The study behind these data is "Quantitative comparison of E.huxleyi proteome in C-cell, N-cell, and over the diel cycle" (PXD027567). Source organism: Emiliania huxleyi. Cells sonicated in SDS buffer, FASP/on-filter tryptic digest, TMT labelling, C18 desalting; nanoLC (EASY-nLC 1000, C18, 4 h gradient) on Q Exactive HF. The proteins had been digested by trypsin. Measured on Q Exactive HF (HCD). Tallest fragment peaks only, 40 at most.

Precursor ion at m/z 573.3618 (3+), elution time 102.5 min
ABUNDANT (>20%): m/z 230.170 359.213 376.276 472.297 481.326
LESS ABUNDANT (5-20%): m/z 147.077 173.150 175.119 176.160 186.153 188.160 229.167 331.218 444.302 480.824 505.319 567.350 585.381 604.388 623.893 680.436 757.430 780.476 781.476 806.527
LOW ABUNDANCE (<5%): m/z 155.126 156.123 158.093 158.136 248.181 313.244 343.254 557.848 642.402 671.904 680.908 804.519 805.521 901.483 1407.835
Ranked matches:
  (tmt)-EILGDK(tmt)VEK(tmt) (confidence 0.99)
Modifications: a TMT 6/10/11-plex tag on the N-terminus, a TMT 6/10/11-plex tag on K6 and a TMT 6/10/11-plex tag on K9
Precursor mass error: +2.4 ppm
Intensity explained: 72%
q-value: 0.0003
Stretches of unproven order: none
What each peak is: intact tag = 230.17, b1 = 359.21, y4++ = 481.33, b2 = 472.30, y1 = 376.28, b5 = 757.43, a1 = 331.22, b3 = 585.38, y2 = 505.32, y3 = 604.39, a2 = 444.30, y6++ = 567.35, y7++ = 623.89, y8++ = 680.44, b8++ = 671.90, b6++ = 557.85, b4 = 642.40